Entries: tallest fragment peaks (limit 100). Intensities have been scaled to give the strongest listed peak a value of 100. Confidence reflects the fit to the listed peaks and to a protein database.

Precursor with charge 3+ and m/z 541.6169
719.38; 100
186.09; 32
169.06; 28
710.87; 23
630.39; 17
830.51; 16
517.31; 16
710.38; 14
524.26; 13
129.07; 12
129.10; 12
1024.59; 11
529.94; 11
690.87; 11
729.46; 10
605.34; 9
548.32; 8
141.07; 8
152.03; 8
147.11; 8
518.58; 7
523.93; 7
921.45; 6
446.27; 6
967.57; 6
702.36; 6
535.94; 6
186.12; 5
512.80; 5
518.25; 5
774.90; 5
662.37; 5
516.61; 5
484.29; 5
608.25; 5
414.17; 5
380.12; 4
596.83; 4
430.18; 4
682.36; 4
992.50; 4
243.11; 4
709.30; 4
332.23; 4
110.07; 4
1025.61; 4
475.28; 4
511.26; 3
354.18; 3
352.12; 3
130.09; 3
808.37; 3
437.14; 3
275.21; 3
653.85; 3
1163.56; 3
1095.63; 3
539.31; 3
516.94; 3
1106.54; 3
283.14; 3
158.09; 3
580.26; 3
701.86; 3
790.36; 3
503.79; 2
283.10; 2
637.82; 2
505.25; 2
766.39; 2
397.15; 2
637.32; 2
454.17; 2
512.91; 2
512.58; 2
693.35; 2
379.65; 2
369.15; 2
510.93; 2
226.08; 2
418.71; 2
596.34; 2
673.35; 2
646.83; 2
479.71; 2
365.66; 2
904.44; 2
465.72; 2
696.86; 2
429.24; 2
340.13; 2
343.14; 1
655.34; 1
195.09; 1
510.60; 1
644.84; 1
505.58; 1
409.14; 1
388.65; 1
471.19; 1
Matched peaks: 147.11 = y1 +K | 275.21 = y2 +K | 332.23 = y3 +G | 446.27 = y4 +N | 517.31 = y5 +A | 630.39 = y6 +I | 729.46 = y7 +V | 830.51 = y8 +T | 967.57 = y9 +H | 484.29 = y9(2+) | 1024.59 = y10 +G | 512.80 = y10(2+) | 1095.63 = y11 +A | 548.32 = y11(2+) | 605.34 = y12(2+) +N | 662.37 = y13(2+) +N | 690.87 = y14(2+) +G | 719.38 = y15(2+) +G | 186.09 = b2 +GQ | 243.11 = b3 +G | 414.17 = b5 +GN | 1106.54 = b12 | 129.10 = y1-18 | 130.09 = y1-17 | 429.24 = y4-17 | 475.28 = y9-18(2+) | 503.79 = y10-18(2+) | 539.31 = y11-18(2+) | 596.83 = y12-17(2+) | 653.85 = y13-17(2+) | 682.36 = y14-17(2+) | 710.38 = y15-18(2+) | 710.87 = y15-17(2+) | 774.90 = y16-17(2+) | 169.06 = b2-17 | 226.08 = b3-17 | 283.10 = b4-17 | 397.15 = b5-17 | 158.09 = a2 | 535.94 = p-17(3+) | 129.07 = AG internal | 195.09 = GH internal | 343.14 = GGNN internal | 110.07 = immonium H
ID: GQGGNNAGHTVIANGKK - 99%
Chemical formula: C66H111N25O23
Calculated mass: 1621.8285 Da
Precursor mass error: +0.2 ppm
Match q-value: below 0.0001
Source protein: Adenylosuccinate synthetase (purA, B2UPQ6)
Protein positions: 32-48
Observed mass: 1621.829 Da
Order not shown by the fragments: G1-Q2

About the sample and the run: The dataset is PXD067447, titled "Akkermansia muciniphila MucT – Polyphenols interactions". The sample is from Akkermansia muciniphila ATCC BAA-835. The sample: strain: MucT (ATCC BAA-835); material: cells; medium: basal medium; treatment: vehicle control; time: 12 h. Digestion of the proteins employed trypsin. Mass spectrometer Orbitrap Exploris 480, fragmentation HCD.